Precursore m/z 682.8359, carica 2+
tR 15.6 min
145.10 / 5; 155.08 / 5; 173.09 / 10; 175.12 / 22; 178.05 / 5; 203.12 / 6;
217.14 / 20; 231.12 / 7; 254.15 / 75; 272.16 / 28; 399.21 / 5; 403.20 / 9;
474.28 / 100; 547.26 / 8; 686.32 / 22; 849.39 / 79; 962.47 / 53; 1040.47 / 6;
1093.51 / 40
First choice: ATVMLYD[Dehydrated]DGNKR
Estimated confidence: possible, 45%
Other possibilities: ATVMLYDD[Dehydrated]GNKR (possible, 45%)
The peaks do not settle the modification site.
Taxon: Homo sapiens; Precursor neutral mass: 1363.657 Da
Identified fragments, assuming the first:
145.10 / 5 [a2]; 155.08 / 5 [b2-H2O]; 173.09 / 10 [b2]; 175.12 / 22 [y1]; 178.05 / 5 [?]; 203.12 / 6 [int VM-CO];
217.14 / 20 [?]; 231.12 / 7 [int VM]; 254.15 / 75 [b3-H2O]; 272.16 / 28 [b3]; 399.21 / 5 [?]; 403.20 / 9 [b4];
474.28 / 100 [y4]; 547.26 / 8 [y9^2]; 686.32 / 22 [y6]; 849.39 / 79 [y7]; 962.47 / 53 [y8]; 1040.47 / 6 [?];
1093.51 / 40 [y9]

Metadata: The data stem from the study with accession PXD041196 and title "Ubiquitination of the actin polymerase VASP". The sample originates from Homo sapiens. Sample conditions: strain: HEK293; material: immunoprecipitated Myc-VASP gel band; genotype: overexpression of Myc-tagged human VASP; treatment: MG-132; dose: 10 µM; time: 1 h; extract: Myc immunoprecipitation. Proteolysis: trypsin. Setup: Q Exactive HF, HCD.